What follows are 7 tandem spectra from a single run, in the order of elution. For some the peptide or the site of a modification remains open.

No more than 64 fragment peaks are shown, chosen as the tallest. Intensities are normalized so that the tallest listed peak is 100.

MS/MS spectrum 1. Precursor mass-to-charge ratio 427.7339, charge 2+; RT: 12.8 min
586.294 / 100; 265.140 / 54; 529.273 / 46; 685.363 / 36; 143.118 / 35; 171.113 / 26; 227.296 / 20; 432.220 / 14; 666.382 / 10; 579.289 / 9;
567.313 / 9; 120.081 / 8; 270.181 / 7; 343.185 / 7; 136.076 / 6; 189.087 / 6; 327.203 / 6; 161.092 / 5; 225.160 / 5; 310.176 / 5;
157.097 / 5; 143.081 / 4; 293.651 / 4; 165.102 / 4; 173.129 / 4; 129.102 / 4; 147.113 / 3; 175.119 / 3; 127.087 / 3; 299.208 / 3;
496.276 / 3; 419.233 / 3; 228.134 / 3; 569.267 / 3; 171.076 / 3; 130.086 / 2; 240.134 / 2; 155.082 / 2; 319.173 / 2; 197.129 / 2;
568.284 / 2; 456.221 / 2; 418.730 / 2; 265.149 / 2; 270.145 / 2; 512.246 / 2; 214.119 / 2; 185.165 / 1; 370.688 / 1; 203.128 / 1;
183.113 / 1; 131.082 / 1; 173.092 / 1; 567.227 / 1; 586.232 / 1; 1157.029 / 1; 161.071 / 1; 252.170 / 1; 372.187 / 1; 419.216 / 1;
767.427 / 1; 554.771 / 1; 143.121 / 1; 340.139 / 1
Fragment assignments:
mz,ion
147.113,y1
310.176,y2
496.276,y4
567.313,y5
666.382,y6
767.427,y7
189.087,b2
129.102,y1-H2O
130.086,y1-NH3
171.076,b2-H2O
270.145,b3-H2O
161.092,a2
418.730,prec-H2O²⁺
136.076,immonium Y
Proposed peptides:
* STVASVYK, probability 0.90

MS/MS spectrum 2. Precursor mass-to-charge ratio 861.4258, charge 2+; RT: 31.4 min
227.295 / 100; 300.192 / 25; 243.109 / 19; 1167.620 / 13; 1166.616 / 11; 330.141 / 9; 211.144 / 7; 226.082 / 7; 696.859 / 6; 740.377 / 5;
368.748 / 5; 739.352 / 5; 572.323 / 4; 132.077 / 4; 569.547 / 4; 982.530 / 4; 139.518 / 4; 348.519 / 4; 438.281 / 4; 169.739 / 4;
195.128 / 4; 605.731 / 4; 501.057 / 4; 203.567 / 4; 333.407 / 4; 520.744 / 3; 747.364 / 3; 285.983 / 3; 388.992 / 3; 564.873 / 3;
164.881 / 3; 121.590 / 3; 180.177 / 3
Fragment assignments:
mz,ion
300.192,y3
982.530,y10
1166.616,y12
696.859,y14²⁺
740.377,y15²⁺
243.109,b2
330.141,b3
226.082,b2-NH3
1167.620,y12+i
Proposed peptides:
* NQSPEPSSGPRGEVPLA, probability 0.90

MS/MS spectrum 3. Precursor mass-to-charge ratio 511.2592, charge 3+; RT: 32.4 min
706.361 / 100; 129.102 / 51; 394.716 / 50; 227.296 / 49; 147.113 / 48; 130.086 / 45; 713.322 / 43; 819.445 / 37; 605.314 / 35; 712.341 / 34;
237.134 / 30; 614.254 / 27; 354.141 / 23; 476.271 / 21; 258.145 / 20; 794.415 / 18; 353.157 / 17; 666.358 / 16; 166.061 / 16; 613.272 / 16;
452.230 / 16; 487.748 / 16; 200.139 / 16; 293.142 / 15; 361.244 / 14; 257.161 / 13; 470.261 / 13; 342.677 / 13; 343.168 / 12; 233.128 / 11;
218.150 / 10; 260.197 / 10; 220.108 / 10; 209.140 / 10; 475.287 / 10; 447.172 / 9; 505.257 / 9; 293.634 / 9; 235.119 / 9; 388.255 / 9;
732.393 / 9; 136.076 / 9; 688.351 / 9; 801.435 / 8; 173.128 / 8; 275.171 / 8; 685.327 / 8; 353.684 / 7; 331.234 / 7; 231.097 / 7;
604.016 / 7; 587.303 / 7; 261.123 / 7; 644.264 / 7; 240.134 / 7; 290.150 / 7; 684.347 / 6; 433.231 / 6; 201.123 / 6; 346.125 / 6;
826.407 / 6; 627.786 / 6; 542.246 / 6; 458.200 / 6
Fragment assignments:
mz,ion
147.113,y1
260.197,y2
361.244,y3
476.271,y4
605.314,y5
706.361,y6
353.684,y6²⁺
819.445,y7
354.141,b3
614.254,b5
713.322,b6
826.407,b7
129.102,y1-H2O
130.086,y1-NH3
587.303,y5-H2O
688.351,y6-H2O
801.435,y7-H2O
627.786,b11-H2O²⁺
685.327,a6
505.257,prec-H2O³⁺
231.097,int TE
233.128,int PY-CO
235.119,int HP
261.123,int PY
346.125,int TED
447.172,int TEDT
136.076,immonium Y
Proposed peptides:
* SQ(+0.98)HPYVLTEDTLK, probability 0.90

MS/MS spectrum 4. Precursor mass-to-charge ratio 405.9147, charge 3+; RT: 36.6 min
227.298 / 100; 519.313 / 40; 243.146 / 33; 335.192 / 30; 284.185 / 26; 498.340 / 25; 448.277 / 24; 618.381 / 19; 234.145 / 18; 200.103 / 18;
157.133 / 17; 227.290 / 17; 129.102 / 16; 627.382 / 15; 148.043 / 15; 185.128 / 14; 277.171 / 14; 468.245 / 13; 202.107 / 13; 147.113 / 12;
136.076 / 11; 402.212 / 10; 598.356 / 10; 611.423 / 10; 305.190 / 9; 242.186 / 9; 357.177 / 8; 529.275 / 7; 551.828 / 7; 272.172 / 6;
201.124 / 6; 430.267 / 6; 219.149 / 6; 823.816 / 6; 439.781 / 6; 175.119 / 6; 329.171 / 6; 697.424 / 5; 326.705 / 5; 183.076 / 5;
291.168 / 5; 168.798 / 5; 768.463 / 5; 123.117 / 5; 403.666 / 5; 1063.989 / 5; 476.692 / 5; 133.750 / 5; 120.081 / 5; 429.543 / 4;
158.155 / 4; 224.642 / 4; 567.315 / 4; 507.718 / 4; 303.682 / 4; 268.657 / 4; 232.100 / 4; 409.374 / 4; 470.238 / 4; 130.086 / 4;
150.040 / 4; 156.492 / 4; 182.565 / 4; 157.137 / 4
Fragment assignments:
mz,ion
147.113,y1
234.145,y2
335.192,y3
448.277,y4
224.642,y4²⁺
519.313,y5
618.381,y6
551.828,y10²⁺
242.186,b2
598.356,b5
697.424,b6
768.463,b7
129.102,y1-H2O
130.086,y1-NH3
430.267,y4-H2O
291.168,b5-NH3²⁺
357.177,int NLQ(+0.98)
Proposed peptides:
* IKNLQ(+0.98)VALTSK, probability 0.50
* IKN(+0.98)LQVALTSK, probability 0.45
These differ only in where the modification sits.

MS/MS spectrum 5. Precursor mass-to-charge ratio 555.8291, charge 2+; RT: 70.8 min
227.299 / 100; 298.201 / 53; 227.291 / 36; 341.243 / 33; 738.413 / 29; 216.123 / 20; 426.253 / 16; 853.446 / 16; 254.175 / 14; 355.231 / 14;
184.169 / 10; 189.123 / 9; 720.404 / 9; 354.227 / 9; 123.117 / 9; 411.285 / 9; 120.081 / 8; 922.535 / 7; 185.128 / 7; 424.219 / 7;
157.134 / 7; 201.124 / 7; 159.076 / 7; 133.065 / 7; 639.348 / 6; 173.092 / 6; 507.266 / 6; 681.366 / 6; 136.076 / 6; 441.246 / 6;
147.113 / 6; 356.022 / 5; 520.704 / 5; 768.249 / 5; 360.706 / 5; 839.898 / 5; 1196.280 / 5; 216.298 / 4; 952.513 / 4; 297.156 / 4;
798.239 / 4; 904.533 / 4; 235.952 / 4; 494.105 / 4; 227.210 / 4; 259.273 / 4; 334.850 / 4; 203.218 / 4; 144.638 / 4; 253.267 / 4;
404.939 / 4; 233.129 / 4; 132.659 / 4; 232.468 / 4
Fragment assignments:
mz,ion
189.123,y2
441.246,b4
639.348,b6
738.413,b7
922.535,b9
355.231,y4-H2O
424.219,b4-NH3
720.404,b7-H2O
904.533,b9-H2O
Proposed peptides:
* QNVVPTVLALG, probability 0.80

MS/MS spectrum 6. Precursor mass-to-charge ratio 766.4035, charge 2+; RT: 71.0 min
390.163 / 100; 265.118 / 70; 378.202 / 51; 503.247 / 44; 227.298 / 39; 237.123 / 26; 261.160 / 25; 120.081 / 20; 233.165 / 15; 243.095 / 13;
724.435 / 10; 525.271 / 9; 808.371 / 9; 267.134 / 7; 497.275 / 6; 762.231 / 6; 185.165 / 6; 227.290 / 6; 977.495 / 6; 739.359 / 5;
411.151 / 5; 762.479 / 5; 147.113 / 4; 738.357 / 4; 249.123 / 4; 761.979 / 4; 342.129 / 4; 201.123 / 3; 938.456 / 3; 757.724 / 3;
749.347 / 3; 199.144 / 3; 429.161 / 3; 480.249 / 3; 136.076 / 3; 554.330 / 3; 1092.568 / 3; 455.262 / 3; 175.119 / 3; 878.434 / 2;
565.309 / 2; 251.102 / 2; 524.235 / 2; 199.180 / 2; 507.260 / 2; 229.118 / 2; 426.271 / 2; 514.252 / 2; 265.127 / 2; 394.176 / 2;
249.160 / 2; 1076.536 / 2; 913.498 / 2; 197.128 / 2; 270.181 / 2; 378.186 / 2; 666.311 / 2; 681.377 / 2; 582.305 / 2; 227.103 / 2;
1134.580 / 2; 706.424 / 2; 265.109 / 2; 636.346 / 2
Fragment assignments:
mz,ion
267.134,y2
808.371,y7
199.144,b2
270.181,b3
455.262,b5
554.330,b6
724.435,b8
249.123,y2-H2O
706.424,b8-H2O
120.081,immonium F
Proposed peptides:
* VVAQGVGIPEDSIFT, probability 0.90

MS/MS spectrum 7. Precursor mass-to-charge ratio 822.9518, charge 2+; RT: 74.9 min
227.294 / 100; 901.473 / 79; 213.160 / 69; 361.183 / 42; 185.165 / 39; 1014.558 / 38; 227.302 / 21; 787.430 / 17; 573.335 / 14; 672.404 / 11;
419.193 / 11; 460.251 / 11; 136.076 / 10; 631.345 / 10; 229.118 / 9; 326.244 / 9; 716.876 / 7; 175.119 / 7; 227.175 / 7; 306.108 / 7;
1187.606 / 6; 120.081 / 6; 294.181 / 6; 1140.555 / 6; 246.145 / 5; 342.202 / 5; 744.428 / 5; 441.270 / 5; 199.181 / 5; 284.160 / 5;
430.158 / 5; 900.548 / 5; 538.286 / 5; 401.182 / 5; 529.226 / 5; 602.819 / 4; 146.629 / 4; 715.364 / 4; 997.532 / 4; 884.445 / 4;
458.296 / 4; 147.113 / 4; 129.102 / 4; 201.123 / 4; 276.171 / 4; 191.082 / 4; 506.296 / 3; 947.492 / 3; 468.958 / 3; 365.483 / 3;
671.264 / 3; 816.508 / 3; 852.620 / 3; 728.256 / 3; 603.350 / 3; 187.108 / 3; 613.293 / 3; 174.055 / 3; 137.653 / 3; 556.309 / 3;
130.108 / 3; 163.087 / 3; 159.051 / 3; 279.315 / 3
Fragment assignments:
mz,ion
175.119,y1
361.183,y3
460.251,y4
573.335,y5
672.404,y6
787.430,y7
901.473,y8
1014.558,y9
602.819,y10²⁺
716.876,y12²⁺
213.160,b2
326.244,b3
441.270,b4
631.345,b5
744.428,b6
556.309,y5-NH3
884.445,y8-NH3
997.532,y9-NH3
1187.606,y10-NH3
185.165,a2
603.350,a5
199.181,int LI-CO
201.123,int ID-CO
227.175,int LI
229.118,int ID
306.108,int DW(+3.99)
342.202,int LID
419.193,int IDW(+3.99)
Proposed peptides:
* VLIDW(+3.99)INDVLVGER, probability 0.90

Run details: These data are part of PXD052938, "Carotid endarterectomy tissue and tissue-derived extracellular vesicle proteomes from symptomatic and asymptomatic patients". The origin of the sample is Homo sapiens. Carotid endarterectomy specimens from symptomatic and asymptomatic patients were dissected into the maximally diseased plaque zone and adjacent marginal zones. Extracellular vesicles were isolated from each region and profiled by label-free proteomics alongside a subset of intact tissues. The aim is to see how the plaque vesicle proteome differs by symptom status and tissue region. Enzyme used for proteolysis: trypsin. The fragmentation method was HCD, and the measurements were made on Orbitrap Exploris 480.